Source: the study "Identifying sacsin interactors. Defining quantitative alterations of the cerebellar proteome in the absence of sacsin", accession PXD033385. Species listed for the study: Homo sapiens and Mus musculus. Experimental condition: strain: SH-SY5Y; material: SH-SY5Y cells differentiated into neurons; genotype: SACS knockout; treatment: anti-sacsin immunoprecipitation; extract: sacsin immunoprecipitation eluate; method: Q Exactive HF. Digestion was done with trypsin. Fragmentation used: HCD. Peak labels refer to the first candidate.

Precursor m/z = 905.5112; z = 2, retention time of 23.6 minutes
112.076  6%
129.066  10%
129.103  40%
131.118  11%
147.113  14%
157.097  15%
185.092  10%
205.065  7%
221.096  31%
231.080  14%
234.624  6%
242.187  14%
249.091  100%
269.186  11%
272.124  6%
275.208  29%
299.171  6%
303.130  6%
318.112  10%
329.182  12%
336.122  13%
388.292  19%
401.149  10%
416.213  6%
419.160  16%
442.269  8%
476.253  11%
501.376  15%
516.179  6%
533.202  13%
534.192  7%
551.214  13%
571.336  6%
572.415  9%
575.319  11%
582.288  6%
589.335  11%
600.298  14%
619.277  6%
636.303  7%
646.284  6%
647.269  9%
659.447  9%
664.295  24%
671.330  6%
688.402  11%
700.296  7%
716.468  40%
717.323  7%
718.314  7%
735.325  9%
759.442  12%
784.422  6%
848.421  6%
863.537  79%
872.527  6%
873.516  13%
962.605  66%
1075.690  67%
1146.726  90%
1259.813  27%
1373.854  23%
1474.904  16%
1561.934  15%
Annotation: 147.113 y1 +K; 275.208 y2 +K; 388.292 y3 +L; 501.376 y4 +L; 572.415 y5 +A; 659.447 y6 +S; 716.468 y7 +G; 863.537 y8 +F; 962.605 y9 +V; 1075.690 y10 +L; 1146.726 y11 +A; 1259.813 y12 +L; 1373.854 y13 +N; 1474.904 y14 +T; 1561.934 y15 +S; 249.091 b2 +M(ox)T; 336.122 b3 +S; 551.214 b5 +TN; 664.295 b6 +L; 848.421 b8 +AL; 129.103 y1-H2O; 185.092 b2-CH4SO; 231.080 b2-H2O; 272.124 b3-CH4SO; 318.112 b3-H2O; 419.160 b4-H2O; 533.202 b5-H2O; 534.192 b5-NH3; 600.298 b6-CH4SO; 646.284 b6-H2O; 647.269 b6-NH3; 717.323 b7-H2O; 718.314 b7-NH3; 784.422 b8-CH4SO; 221.096 a2; 636.303 a6; 873.516 precursor-CH4SO²⁺; 242.187 int. LK; 299.171 int. NLA; 303.130 int. STN; 329.182 int. TNL; 416.213 int. STNL
Top candidate: M(ox)TSTNLALVFGSALLKK
Confidence: 99%
Chemical formula: C81H140N20O24S; Theoretical neutral mass: 1809.0070 Da; Precursor error: +0.5 ppm; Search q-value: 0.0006; From protein: Rho GTPase-activating protein 36 (ARHGAP36, Q6ZRI8); Position in protein: 374-390; Organism: Homo sapiens; Neutral mass: 1809.008 Da; Order taken from the database: M1-T2